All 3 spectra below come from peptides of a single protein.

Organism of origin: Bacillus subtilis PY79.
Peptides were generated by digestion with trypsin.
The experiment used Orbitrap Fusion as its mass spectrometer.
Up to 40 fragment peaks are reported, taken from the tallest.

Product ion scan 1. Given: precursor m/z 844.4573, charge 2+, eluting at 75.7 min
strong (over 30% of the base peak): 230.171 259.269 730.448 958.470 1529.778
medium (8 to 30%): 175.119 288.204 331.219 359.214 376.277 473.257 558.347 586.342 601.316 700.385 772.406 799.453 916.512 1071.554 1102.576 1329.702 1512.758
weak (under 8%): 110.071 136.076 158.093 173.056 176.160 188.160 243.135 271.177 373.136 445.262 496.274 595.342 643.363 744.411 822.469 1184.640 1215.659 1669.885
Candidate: [+229.1629]-ENIGEADILSELR
Posterior probability: 0.99
Marked peaks:
- 175.119: y1
- 288.204: y2
- 730.448: y6
- 916.512: y8
- 1102.576: y10
- 1215.659: y11
- 1329.702: y12
- 359.214: b1
- 473.257: b2
- 586.342: b3
- 643.363: b4
- 772.406: b5
- 958.470: b7
- 1071.554: b8
- 1184.640: b9
- 158.093: y1-NH3
- 271.177: y2-NH3
- 331.219: a1
- 445.262: a2
- 558.347: a3
- 744.411: a5
- 243.135: internal-EL
- 373.136: internal-GEAD
- 230.171: cleaved tag

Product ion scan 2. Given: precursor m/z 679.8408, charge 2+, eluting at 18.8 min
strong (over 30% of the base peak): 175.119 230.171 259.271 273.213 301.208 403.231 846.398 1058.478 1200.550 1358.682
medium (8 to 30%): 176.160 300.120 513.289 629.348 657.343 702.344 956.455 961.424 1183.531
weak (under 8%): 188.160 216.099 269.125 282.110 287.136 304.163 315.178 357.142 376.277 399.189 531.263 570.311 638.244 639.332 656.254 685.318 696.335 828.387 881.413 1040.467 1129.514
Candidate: [+229.1629]-APDGSPSDVER
Posterior probability: 0.99
Marked peaks:
- 175.119: y1
- 304.163: y2
- 403.231: y3
- 702.344: y6
- 846.398: y8
- 961.424: y9
- 1058.478: y10
- 301.208: b1
- 513.289: b3
- 570.311: b4
- 657.343: b5
- 956.455: b8
- 287.136: y2-NH3
- 685.318: y6-NH3
- 828.387: y8-H2O
- 1040.467: y10-H2O
- 639.332: b5-H2O
- 273.213: a1
- 629.348: a5
- 1358.682: prec
- 282.110: internal-PSD-H2O
- 300.120: internal-PSD
- 357.142: internal-PDGS
- 399.189: internal-PSDV
- 230.171: cleaved tag

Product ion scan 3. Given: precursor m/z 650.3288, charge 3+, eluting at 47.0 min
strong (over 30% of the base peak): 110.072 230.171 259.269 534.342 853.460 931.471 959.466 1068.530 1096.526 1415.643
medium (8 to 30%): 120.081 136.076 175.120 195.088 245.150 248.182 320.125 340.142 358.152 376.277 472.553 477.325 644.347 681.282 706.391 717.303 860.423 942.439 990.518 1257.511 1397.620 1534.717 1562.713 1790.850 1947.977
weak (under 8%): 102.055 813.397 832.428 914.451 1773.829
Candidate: [+229.1629]-EREEGEHFGDFVIR
Posterior probability: 0.99
Marked peaks:
- 175.120: y1
- 534.342: y4
- 706.391: y6
- 853.460: y7
- 990.518: y8
- 959.466: b6
- 1096.526: b7
- 1415.643: b10
- 1562.713: b11
- 813.397: b5-NH3
- 942.439: b6-NH3
- 1397.620: b10-H2O
- 931.471: a6
- 1068.530: a7
- 1534.717: a11
- 320.125: internal-FGD
- 102.055: imm(E)
- 110.072: imm(H)
- 120.081: imm(F)
- 230.171: cleaved tag

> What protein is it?
Sulfite reductase [NADPH] hemoprotein beta-component (cysI, O32213).

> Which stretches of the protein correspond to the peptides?
APDGSPSDVER (8-18), ENIGEADILSELR (522-534), EREEGEHFGDFVIR (543-556).

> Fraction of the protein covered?
Coverage by residue: 38 of 571 (7%).